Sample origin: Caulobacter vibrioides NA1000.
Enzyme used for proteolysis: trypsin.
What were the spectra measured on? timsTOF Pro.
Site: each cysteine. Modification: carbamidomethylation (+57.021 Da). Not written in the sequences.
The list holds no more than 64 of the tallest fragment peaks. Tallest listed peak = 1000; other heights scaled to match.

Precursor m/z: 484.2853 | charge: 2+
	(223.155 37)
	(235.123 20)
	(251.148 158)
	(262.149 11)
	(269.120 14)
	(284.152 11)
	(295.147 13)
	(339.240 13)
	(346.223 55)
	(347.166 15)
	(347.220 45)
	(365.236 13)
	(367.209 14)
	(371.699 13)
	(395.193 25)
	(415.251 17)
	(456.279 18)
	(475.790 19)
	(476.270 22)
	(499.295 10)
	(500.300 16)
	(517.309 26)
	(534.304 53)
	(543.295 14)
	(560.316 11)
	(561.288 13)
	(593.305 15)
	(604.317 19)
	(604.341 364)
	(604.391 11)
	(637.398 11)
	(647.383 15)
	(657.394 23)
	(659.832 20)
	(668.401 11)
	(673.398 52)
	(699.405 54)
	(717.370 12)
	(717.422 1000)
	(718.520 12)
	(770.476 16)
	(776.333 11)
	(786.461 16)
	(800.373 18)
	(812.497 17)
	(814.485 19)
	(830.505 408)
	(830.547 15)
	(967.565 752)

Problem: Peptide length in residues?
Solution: 8 residues.

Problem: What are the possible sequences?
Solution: HLISTLQR - 99%

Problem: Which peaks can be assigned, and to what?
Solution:
- 717.422: y6+
- 967.565: precursor+
- 830.505: y7+
- 604.341: y5+
- 251.148: b2+
- 346.223: b3-H2O+
- 699.405: y6-H2O+
- 534.304: b5-H2O+
- 223.155: a2+
- 517.309: y4+
- 812.497: y7-H2O+
- 415.251: internal LIST
- 647.383: b6-H2O+
- 499.295: y4-H2O+